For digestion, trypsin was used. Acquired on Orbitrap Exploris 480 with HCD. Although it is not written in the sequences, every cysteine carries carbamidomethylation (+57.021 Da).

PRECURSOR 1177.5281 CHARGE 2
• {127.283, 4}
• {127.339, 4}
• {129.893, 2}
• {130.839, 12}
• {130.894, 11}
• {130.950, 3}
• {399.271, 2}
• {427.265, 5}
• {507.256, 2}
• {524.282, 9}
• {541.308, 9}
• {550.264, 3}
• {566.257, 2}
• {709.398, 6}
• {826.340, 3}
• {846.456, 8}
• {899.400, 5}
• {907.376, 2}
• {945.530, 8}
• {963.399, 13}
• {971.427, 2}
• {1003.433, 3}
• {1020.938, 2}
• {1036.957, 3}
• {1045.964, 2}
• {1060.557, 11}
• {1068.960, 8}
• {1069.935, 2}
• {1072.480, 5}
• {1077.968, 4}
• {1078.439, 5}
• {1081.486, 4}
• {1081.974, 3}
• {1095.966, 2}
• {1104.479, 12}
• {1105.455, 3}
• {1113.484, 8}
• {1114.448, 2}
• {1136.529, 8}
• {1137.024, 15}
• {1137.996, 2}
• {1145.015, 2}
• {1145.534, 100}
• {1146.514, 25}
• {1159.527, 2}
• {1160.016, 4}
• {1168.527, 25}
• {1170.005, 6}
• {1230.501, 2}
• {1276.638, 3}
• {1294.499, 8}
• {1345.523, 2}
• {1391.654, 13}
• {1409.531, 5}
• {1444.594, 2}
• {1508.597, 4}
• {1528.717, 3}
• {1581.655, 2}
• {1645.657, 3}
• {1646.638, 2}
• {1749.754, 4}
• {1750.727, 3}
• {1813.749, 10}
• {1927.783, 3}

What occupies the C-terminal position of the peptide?
K (lysine).

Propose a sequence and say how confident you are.
  KANINPAHVDSEDHM(ox)ESNMAK	85%
  KANINPAHVDSEDHMESNM(ox)AK	10%
Too few site-determining ions to place the modification firmly.

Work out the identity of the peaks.
a4 = 399.271 | b4 = 427.265 | b5-NH3 = 524.282 | b5 = 541.308 | y5 = 550.264 | b7 = 709.398 | y7 = 826.340 | b8 = 846.456 | y8-CH4SO = 899.400 | y16++ = 907.376 | b9 = 945.530 | y8 = 963.399 | b18++ = 1003.433 | y18++ = 1020.938 | y19-CH4SO++ = 1045.964 | b10 = 1060.557 | b19++ = 1068.960 | y19++ = 1077.968 | y9 = 1078.439 | y20-CH4SO++ = 1081.486 | b20-NH3++ = 1095.966 | b20++ = 1104.479 | y20++ = 1113.484 | p-CH4SO++ = 1145.534 | p-H2O++ = 1168.527 | y11-CH4SO = 1230.501 | b12 = 1276.638 | y11 = 1294.499 | y12-CH4SO = 1345.523 | b13 = 1391.654 | y12 = 1409.531 | y13-CH4SO = 1444.594 | y13 = 1508.597 | b14 = 1528.717 | y14-CH4SO = 1581.655 | y14 = 1645.657 | y16-CH4SO = 1749.754 | y16 = 1813.749 | y17 = 1927.783

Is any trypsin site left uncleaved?
1 (after K1).